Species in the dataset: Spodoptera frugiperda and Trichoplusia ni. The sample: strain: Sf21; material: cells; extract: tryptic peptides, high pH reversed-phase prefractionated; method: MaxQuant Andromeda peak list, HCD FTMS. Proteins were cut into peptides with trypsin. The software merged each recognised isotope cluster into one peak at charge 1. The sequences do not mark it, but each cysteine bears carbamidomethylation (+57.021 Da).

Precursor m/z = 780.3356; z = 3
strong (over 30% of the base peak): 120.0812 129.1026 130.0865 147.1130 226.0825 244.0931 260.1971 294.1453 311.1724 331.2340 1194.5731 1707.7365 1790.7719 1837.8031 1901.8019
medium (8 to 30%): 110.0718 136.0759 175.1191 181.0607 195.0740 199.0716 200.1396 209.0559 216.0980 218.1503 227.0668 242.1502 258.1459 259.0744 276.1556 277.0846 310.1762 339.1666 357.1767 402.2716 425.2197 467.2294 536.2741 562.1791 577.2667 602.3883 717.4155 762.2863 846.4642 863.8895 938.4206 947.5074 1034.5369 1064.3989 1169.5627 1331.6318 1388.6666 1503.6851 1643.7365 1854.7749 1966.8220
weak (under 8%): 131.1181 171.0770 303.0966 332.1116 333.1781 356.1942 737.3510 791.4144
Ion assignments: 244.0931: b2; 226.0825: b2-H2O; 147.1130: y1; 129.1026: y1-H2O; 260.1971: y2; 331.2340: y3; 1707.7365: y16; 130.0865: y1-NH3; 1194.5731: y11; 1790.7719: y17-CH4SO; 339.1666: b3-H2O; 402.2716: y4; 1643.7365: y16-CH4SO; 1034.5369: y10; 602.3883: y6; 110.0718: Imm-H; 242.1502: int. IQ; 1854.7749: y17; 216.0980: a2; 1331.6318: y12; 947.5074: y9; 357.1767: b3; 846.4642: y8; 227.0668: b2-NH3; 1503.6851: y14; 717.4155: y7; 467.2294: b4-H2O; 356.1942: int. NIQ; 332.1116: int. EDS
What it could be:
1. ENIQM(ox)GM(ox)DGHCSTEDSLAALK, probability 99%
Modified residues: oxidation on M5 and oxidation on M7; Molecular formula: C92H151N27O38S3; Calculated monoisotopic mass: 2337.9875 Da; Precursor mass error: -1.1 ppm; Share of listed intensity explained: 60%; Backbone bonds with an ion: 16 of 20; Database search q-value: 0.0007